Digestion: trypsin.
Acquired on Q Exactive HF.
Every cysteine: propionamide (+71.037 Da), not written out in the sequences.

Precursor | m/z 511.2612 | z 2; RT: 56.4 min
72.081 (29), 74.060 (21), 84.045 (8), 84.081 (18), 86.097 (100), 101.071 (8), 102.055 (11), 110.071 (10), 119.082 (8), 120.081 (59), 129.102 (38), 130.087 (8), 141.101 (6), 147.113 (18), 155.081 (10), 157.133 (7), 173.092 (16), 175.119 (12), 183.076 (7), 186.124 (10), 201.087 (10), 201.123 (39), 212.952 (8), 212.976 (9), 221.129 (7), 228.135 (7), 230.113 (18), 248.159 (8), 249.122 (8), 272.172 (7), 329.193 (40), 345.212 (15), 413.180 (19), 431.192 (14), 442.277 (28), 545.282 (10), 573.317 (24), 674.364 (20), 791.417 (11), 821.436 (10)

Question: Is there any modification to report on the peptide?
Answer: No modification to report.

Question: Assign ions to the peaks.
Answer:
74.060 → Imm-T
84.045 → Imm-E-H2O
86.097 → Imm-L/I
102.055 → a1
120.081 → Imm-F
155.081 → int(GP)
173.092 → a2
175.119 → y1
183.076 → b2-H2O
201.087 → b2
221.129 → int(FT-CO)
249.122 → int(FT)
272.172 → y2
329.193 → y3
431.192 → b4-H2O
442.277 → y4
573.317 → y5
674.364 → y6
821.436 → y7

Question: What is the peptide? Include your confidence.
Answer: EAFTMIGPR (99%)

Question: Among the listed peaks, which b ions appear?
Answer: b2.

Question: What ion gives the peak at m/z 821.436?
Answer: m/z 821.436, ion y7, the last 7 residues (FTMIGPR), charge 1+.

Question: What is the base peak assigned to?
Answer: m/z 86.097 = Imm-L/I; the immonium ion of leucine or isoleucine.